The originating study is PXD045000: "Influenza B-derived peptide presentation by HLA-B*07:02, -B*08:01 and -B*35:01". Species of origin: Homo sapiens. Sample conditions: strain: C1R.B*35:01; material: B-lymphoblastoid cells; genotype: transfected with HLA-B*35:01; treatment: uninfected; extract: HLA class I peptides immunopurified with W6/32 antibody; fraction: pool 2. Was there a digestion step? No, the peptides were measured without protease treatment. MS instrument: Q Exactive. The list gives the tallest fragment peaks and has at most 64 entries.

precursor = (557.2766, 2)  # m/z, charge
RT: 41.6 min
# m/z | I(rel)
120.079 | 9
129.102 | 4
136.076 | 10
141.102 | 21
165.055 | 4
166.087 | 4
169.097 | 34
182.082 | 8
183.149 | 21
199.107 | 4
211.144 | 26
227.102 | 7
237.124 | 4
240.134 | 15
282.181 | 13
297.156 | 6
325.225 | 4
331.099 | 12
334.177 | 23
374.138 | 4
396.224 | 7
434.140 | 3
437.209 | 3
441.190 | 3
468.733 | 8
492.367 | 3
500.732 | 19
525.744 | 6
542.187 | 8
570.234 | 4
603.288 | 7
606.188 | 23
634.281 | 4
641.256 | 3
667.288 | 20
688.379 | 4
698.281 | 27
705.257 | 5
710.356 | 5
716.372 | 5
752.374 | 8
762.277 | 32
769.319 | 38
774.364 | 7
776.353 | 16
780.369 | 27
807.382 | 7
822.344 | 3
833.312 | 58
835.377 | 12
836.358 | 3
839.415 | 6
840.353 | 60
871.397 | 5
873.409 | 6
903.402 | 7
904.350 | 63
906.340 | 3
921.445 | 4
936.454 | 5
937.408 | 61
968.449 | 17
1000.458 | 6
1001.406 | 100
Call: LPEM(ox)VGHPAF, very strong
Modified residues: oxidation on M4 | Elemental formula: C51H76N12O14S | Monoisotopic mass: 1112.5325 Da | Matched intensity: 19% | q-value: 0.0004 | Taxon: Homo sapiens
Labelled peaks:
mz,ion
780.369,b7
211.144,b2
334.177,y3
183.149,a2
500.732,y9²⁺
120.079,imm F
752.374,a7
468.733,y9-CH4SO²⁺
903.402,y8
774.364,y7
1000.458,y9
716.372,b7-CH4SO
936.454,y9-CH4SO
237.124,y2
166.087,y1